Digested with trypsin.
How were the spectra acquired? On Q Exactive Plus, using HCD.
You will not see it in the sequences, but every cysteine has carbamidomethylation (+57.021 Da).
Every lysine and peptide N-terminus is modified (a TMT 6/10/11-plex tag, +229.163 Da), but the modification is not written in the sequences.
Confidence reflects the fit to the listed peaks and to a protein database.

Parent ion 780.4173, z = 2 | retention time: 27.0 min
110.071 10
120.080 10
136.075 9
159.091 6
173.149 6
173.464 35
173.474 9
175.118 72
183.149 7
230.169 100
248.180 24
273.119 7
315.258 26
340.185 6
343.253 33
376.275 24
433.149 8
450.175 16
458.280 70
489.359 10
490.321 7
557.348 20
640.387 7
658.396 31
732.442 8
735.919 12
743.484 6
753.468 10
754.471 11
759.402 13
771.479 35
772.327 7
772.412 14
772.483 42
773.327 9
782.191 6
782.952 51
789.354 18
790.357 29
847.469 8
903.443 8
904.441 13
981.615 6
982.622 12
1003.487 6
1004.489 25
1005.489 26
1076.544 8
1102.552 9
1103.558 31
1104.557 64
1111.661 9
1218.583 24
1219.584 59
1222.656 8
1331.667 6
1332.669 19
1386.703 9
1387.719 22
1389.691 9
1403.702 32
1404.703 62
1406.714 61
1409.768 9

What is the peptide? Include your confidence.
IDVTLPIECDR
Confidence in the match: high
Alternatives: none

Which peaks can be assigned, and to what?
y1 175.118
intact tag 230.169
y2-NH3 273.119
a1 315.258
internal PIE 340.185
b1 343.253
y3-NH3 433.149
y3 450.175
b2 458.280
b3 557.348
b4-H2O 640.387
b4 658.396
a5 743.484
b5-H2O 753.468
b5 771.479
y6-NH3 772.327
y6 789.354
b7 981.615
y8 1003.487
y9 1102.552

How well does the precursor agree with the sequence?
Calculated m/z 780.4187 implies an error of -1.8 ppm.

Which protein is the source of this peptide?
peptidylprolyl isomerase (CTHT_0048110, G0SAX2, Chaetomium thermophilum), residues 26 to 36.